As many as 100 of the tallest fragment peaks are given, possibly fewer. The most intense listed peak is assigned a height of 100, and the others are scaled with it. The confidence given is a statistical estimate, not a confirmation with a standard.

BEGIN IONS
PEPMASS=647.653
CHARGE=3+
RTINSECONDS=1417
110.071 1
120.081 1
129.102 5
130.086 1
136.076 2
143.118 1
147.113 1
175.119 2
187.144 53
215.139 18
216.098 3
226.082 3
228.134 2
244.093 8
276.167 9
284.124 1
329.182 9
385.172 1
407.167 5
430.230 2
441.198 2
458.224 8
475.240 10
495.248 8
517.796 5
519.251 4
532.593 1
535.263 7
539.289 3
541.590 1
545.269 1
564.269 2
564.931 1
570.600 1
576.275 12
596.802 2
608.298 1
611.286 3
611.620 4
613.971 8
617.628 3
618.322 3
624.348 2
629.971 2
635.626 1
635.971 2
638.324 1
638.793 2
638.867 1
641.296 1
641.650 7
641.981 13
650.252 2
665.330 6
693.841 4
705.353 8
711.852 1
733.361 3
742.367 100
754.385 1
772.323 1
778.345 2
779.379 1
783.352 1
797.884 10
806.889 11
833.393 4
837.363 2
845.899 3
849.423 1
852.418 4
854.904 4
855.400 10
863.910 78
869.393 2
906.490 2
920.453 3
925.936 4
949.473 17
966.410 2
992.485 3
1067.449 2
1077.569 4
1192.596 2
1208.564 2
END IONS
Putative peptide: TLNEPGHDKPFSVNETR (confidence 99%)
Modifications: none; Monoisotopic mass: 1939.9388 Da; Cleavages seen: 15 of 16; Stretches of unproven order: N14-E15
Identified fragments: y1 at 175.119; y2 at 276.167; y4 at 519.251; y5 at 618.322; y6 at 705.353; y7 at 852.418; y8 at 949.473; y8²⁺ at 475.240; y9 at 1077.569; y9²⁺ at 539.289; y10 at 1192.596; y10²⁺ at 596.802; y11²⁺ at 665.330; y12²⁺ at 693.841; y13²⁺ at 742.367; y14²⁺ at 806.889; y15²⁺ at 863.910; y15³⁺ at 576.275; y16²⁺ at 920.453; y16³⁺ at 613.971; b2 at 215.139; b3 at 329.182; b4 at 458.224; b9 at 992.485; b10²⁺ at 545.269; b13²⁺ at 711.852; b15²⁺ at 833.393; y13-H2O²⁺ at 733.361; y14-H2O²⁺ at 797.884; y15-H2O²⁺ at 854.904; y15-NH3²⁺ at 855.400; b4-NH3 at 441.198; a2 at 187.144; a4 at 430.230; p-H2O³⁺ at 641.650; p-NH3³⁺ at 641.981; int. NE-CO at 216.098; int. NE-H2O at 226.082; int. LN at 228.134; int. NE at 244.093; int. EPG at 284.124; int. PGHD at 407.167; int. PGHDK at 535.263; immonium H at 110.071; immonium F at 120.081

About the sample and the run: Dissociation method: HCD. Source: synthetic peptides.